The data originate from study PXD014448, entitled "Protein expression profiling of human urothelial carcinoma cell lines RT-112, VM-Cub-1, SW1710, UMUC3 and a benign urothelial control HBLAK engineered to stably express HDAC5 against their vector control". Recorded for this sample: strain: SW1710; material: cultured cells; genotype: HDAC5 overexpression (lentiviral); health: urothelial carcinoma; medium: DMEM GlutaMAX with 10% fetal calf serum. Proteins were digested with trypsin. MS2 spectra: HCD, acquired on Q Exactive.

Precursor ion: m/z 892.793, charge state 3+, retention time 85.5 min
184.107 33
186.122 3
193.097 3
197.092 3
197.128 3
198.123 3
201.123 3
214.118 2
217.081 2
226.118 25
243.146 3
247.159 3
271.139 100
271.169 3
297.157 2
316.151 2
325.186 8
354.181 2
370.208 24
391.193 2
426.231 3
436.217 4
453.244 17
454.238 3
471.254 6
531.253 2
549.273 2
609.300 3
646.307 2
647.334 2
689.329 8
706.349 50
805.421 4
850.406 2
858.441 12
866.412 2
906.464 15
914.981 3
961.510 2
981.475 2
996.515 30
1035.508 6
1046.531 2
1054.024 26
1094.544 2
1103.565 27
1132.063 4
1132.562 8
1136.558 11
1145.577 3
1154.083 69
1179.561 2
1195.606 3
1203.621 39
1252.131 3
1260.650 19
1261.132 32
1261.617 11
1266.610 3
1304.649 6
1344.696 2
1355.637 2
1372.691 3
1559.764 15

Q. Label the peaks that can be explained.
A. 391.193 is y3, 609.300 is y5, 706.349 is y6, 805.421 is y7, 906.464 is y8, 1035.508 is y9, 1136.558 is y10, 1304.649 is y12, 1559.764 is y15, 858.441 is y16^2+, 914.981 is y17^2+, 996.515 is y18^2+, 1054.024 is y19^2+, 1103.565 is y20^2+, 1154.083 is y21^2+, 1203.621 is y22^2+, 1260.650 is y23^2+, 271.139 is b2, 370.208 is b3, 471.254 is b4, 961.510 is b8, 689.329 is y6-NH3, 1094.544 is y20-H2O^2+, 1145.577 is y21-NH3^2+, 1252.131 is y23-NH3^2+, 453.244 is b4-H2O, 243.146 is a2, 186.122 is internal NV-CO, 197.128 is internal VP, 201.123 is internal VT, 214.118 is internal NV, 217.081 is internal SE, 316.151 is internal TVD

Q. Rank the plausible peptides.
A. (+57.02)-VNVTVDYIRPASPATETVPAFSER (prob. 0.85)

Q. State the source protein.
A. Staphylococcal nuclease domain-containing protein 1 (SND1, Q7KZF4), residues 415 to 438.